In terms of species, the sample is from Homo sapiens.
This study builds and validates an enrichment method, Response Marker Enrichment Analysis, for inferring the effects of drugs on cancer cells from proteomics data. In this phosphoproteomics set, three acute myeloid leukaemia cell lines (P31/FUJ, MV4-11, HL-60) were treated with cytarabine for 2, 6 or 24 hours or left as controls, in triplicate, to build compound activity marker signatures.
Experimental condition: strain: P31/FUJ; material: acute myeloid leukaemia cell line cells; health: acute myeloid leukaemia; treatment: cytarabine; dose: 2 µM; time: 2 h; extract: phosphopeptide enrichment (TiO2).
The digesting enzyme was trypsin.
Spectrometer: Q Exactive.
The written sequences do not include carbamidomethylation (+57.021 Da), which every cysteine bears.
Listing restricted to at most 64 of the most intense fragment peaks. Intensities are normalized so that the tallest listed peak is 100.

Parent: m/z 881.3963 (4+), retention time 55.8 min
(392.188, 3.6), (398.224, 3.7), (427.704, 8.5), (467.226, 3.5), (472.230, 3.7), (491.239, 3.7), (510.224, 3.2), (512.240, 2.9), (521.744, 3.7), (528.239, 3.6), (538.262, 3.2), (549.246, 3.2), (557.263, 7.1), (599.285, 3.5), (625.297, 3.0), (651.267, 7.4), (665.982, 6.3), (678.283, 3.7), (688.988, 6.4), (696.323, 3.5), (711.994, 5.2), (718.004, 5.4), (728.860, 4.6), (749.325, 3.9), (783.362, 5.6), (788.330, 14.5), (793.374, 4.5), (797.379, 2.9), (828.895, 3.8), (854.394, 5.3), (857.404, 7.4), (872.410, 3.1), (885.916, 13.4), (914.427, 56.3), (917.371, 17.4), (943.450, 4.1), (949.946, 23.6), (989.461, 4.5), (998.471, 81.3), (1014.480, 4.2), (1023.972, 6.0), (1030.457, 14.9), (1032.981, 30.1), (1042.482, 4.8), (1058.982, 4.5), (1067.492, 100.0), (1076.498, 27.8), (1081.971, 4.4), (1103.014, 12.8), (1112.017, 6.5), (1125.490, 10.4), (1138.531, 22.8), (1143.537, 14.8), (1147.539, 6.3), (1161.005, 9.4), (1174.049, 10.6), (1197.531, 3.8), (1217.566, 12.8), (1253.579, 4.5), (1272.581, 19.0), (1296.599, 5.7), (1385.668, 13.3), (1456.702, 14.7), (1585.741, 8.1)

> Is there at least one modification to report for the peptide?
Yep: phosphorylation on S18.

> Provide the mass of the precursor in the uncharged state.
Neutral mass = 4 × (m/z − 1.00728) = 3521.556 Da.

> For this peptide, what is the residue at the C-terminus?
Arginine (R)

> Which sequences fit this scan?
STAPSAAASASASAAASS[+79.9663]PAGGGAEALELLEHCGVCR
Confidence: 98%

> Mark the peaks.
* 491.24 = y4
* 651.27 = y5
* 665.98 = y19^3
* 728.86 = y12^2
* 788.33 = y6
* 793.37 = y13^2
* 797.38 = b10-18
* 828.90 = y14^2
* 857.40 = y15^2
* 885.92 = y16^2
* 914.43 = y17^2
* 917.37 = y7
* 949.95 = y18^2
* 989.46 = y19-18^2
* 998.47 = y19^2
* 1030.46 = y8
* 1032.98 = y20-98^2
* 1042.48 = b13-18
* 1076.50 = y21-98^2
* 1081.97 = y20^2
* 1112.02 = y22-98^2
* 1125.49 = y21^2
* 1143.54 = y9
* 1147.54 = y23-98^2
* 1161.01 = y22^2
* 1272.58 = y10
* 1385.67 = y11
* 1456.70 = y12
* 1585.74 = y13

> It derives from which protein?
Transcription intermediary factor 1-beta (TRIM28, Q13263), residues 33 to 69.

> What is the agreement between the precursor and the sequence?
Calculated m/z 881.3961 implies an error of +0.2 ppm.

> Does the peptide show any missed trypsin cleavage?
No, none.

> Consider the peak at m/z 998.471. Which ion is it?
For m/z 998.471, the assignment is y19^2: the last 19 residues (PAGGGAEALELLEHCGVCR), charge 2+.